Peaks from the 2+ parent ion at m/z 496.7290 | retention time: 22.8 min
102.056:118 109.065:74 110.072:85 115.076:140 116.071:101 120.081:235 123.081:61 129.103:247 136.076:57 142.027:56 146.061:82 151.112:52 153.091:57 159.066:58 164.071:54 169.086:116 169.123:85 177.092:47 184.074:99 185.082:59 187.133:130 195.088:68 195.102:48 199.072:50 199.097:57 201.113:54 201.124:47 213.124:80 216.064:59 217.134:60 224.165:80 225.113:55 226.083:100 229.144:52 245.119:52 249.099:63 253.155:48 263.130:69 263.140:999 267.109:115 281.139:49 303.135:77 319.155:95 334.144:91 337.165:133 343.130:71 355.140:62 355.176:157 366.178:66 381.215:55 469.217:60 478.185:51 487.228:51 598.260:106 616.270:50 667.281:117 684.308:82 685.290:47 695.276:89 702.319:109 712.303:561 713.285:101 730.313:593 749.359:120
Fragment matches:
y2	263.140
y6	749.359
b4	487.228
b5	616.270
b6	730.313
y6-H2O^2	366.178
b2-H2O	226.083
b4-H2O	469.217
b5-H2O	598.260
b6-H2O	712.303
b6-NH3	713.285
a1	102.056
a6	702.319
imm. F	120.081
Suggested sequence: ENSRENPF
Est. probability: 0.75

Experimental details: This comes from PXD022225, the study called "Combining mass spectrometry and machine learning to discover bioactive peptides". The sample analysed here came from Mus musculus. Sample conditions: material: brain; strain: C57BL/KS; genotype: Lepr db/+; health: lean control; time: age 15 weeks. Enzyme field: none; sample not digested. Fragmented by HCD.